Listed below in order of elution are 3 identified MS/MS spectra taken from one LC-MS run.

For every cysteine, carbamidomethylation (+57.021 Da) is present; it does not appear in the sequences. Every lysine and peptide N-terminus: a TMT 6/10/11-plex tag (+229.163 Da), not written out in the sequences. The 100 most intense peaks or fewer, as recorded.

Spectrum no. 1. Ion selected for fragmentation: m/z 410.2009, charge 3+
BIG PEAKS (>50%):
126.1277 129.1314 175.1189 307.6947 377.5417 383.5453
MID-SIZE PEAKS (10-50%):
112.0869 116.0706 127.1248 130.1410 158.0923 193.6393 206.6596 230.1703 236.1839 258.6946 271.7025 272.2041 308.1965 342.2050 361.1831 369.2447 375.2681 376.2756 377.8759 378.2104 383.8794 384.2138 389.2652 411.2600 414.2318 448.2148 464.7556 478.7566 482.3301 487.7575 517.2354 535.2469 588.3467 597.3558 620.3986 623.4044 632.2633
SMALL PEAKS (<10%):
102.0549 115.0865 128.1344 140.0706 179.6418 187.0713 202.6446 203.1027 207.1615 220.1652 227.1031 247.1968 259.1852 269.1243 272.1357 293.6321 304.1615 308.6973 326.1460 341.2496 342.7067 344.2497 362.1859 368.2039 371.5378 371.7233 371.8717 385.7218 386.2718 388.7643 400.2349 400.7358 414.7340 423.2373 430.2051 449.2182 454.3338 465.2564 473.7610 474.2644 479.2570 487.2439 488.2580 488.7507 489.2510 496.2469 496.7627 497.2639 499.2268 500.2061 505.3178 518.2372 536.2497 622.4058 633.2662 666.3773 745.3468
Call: RLDS[+79.9663]SGER - 98%
Cleavages seen: 6 of 7 | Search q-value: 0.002 | Precursor neutral mass: 1227.581 Da
Fragment assignments:
ion	m/z
y1 +R	175.1189
y2 +E	304.1615
y3 +G	361.1831
y4 +S	448.2148
b1 +R	386.2718
b1++	193.6393
b3++ +LD	307.6947
y1-NH3	158.0923
y4-H2O	430.2051
y5-H3PO4	517.2354
y6-H3PO4	632.2633
y7-H3PO4	745.3468
b2-NH3	482.3301
b3-NH3	597.3558
b4-H3PO4++	342.2050
b5-H3PO4++	385.7218
b6-H3PO4++	414.2318
b7-H3PO4++	478.7566
prec-H3PO4+++	377.5417
int. GE	187.0713
immonium E	102.0549
immonium R-NH3	112.0869
cleaved tag	230.1703
reporter ion	126.1277
reporter ion	127.1248
reporter ion	128.1344
reporter ion	129.1314
reporter ion	130.1410
b3++ isotope	308.1965
b3++ 2nd isotope	308.6973
b4-H3PO4++ isotope	342.7067
y3 isotope	362.1859
prec-H3PO4+++ isotope	377.8759
prec-H3PO4+++ 2nd isotope	378.2104
b6-H3PO4++ isotope	414.7340
y4 isotope	449.2182
b7-H3PO4++ isotope	479.2570
y5-H3PO4 isotope	518.2372
y6-H3PO4 isotope	633.2662

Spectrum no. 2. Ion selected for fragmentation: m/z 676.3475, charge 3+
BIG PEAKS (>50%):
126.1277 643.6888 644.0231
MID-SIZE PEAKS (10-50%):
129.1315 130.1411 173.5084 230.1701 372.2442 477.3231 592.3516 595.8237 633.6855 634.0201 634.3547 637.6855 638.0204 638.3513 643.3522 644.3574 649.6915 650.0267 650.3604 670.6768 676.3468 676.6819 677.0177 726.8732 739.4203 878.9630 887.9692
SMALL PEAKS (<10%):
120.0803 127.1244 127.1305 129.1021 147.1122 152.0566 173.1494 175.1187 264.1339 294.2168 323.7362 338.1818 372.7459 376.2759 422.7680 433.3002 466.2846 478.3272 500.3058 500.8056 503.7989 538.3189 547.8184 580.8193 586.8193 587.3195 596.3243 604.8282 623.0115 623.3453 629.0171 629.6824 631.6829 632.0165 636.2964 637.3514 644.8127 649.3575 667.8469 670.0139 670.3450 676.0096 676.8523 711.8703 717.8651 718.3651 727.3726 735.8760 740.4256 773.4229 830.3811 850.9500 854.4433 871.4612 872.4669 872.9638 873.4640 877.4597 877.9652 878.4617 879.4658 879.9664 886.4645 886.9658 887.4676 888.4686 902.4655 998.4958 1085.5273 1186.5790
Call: KSS[+79.9663]TSGSDFDTK - 85% or KS[+79.9663]STSGSDFDTK - 15%
The peaks do not settle the modification site.
Cleavages seen: 9 of 11 | Precursor neutral mass: 2026.021 Da
Fragment assignments under the best match:
ion	m/z
y1 +K	376.2759
y2 +T	477.3231
y3 +D	592.3516
y4 +F	739.4203
y5 +D	854.4433
y7 +GS	998.4958
y8 +S	1085.5273
y9 +T	1186.5790
b1++ +K	294.2168
b8++	644.8127
b3-H3PO4++	372.2442
b4-H3PO4++	422.7680
b5-H3PO4++	466.2846
b7-H3PO4++	538.3189
b8-H3PO4++	595.8237
b8-NH3++	636.2964
b10-H3PO4++	726.8732
prec-H3PO4+++	643.6888
prec-H2O+++	670.3450
prec-NH3+++	670.6768
prec+++	676.3468
immonium F	120.0803
cleaved tag	230.1701
reporter ion	126.1277
reporter ion	127.1244
reporter ion	127.1305
reporter ion	129.1315
reporter ion	130.1411
b3-H3PO4++ isotope	372.7459
y2 isotope	478.3272
b8-H3PO4++ isotope	596.3243
prec-H3PO4+++ isotope	644.0231
prec-H3PO4+++ 2nd isotope	644.3574
prec+++ isotope	676.6819
prec+++ 2nd isotope	677.0177
b10-H3PO4++ isotope	727.3726
y4 isotope	740.4256

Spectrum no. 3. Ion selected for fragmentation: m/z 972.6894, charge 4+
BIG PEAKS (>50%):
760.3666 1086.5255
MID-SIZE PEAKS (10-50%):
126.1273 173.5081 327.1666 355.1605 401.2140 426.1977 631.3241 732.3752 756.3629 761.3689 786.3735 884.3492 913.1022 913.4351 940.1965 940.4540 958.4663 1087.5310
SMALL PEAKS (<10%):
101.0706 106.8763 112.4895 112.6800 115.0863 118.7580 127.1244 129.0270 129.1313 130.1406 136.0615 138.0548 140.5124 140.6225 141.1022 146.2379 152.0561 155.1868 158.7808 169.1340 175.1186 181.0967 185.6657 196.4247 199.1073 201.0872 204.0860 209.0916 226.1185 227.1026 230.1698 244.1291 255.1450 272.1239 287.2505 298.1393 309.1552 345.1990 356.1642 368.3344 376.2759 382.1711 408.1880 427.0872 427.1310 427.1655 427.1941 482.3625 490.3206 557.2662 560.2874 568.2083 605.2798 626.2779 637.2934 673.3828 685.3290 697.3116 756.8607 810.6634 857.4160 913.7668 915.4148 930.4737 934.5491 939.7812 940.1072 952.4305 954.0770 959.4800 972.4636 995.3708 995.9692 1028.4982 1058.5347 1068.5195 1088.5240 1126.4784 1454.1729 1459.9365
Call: DSQAEPTQPEQAAEAPAEGGPQTNQLETGASS[+79.9663]PER - 85% or DSQAEPTQPEQAAEAPAEGGPQTNQLETGAS[+79.9663]SPER - 5%
The peaks do not settle the modification site.
Cleavages seen: 12 of 34 | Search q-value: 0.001 | Precursor neutral mass: 3886.728 Da
Fragment assignments under the best match:
ion	m/z
y1 +R	175.1186
y3 +PE	401.2140
y4 +S[+79.9663]	568.2083
y8	884.3492
y10 +LE	1126.4784
b1 +D	345.1990
b3 +SQ	560.2874
b4 +A	631.3241
b5 +E	760.3666
b6 +P	857.4160
b7 +T	958.4663
b8 +Q	1086.5255
y5-H3PO4	557.2662
y7-H3PO4	685.3290
y8-H3PO4	786.3735
y9-H3PO4	915.4148
y10-H3PO4	1028.4982
b7-H2O	940.4540
b8-H2O	1068.5195
a5	732.3752
a7	930.4737
a8	1058.5347
int. PT-H2O	181.0967
int. PT	199.1073
int. AE	201.0872
int. EP-H2O	209.0916
int. QP	226.1185
int. EP	227.1026
int. AAE	272.1239
int. AEP	298.1393
int. PTQ-H2O	309.1552
int. PTQ	327.1666
int. QPE	355.1605
int. QAEP	426.1977
int. PEQAAE	626.2779
immonium Q	101.0706
cleaved tag	230.1698
reporter ion	126.1273
reporter ion	127.1244
reporter ion	129.1313
reporter ion	130.1406
int. QPE isotope	356.1642
b5 isotope	761.3689
b8 isotope	1087.5310

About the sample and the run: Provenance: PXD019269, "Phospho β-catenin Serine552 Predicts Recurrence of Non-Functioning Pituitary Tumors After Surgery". Species: Homo sapiens. The sample: material: pituitary tumour tissue; clinical group: non-functioning pituitary tumour; extract: TiO2 phosphopeptide enrichment; tmt channels: non-invasive/non-recurrent (126), invasive (127, 129), recurrent (130); fraction: bRPLC fraction 6. The proteins underwent trypsin digestion. Run on LTQ Orbitrap, fragmented with HCD.